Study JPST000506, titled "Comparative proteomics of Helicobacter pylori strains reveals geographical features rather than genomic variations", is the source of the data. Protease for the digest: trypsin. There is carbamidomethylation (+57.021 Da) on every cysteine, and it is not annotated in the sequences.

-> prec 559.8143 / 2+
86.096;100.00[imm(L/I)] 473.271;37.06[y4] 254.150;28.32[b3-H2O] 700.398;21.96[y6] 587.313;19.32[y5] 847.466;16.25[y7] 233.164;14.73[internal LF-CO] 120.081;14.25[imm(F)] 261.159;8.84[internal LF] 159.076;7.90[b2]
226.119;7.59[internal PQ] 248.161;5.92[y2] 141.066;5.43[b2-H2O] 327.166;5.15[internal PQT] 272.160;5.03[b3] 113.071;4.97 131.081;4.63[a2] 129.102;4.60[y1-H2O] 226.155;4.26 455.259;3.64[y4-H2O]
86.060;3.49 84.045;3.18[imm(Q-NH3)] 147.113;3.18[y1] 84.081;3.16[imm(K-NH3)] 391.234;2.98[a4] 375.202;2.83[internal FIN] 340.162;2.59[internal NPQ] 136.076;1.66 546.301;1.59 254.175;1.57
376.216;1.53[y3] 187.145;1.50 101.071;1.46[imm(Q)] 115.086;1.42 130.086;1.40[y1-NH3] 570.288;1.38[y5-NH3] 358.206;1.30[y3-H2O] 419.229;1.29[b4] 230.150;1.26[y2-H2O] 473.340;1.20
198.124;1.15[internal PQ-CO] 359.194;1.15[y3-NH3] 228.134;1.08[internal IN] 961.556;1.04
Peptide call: GTLFINPQTK (0.99)
Monoisotopic mass: 1117.6132 Da
Error: +0.8 ppm
Share of listed intensity explained: 94%
Order taken from the database: G1-T2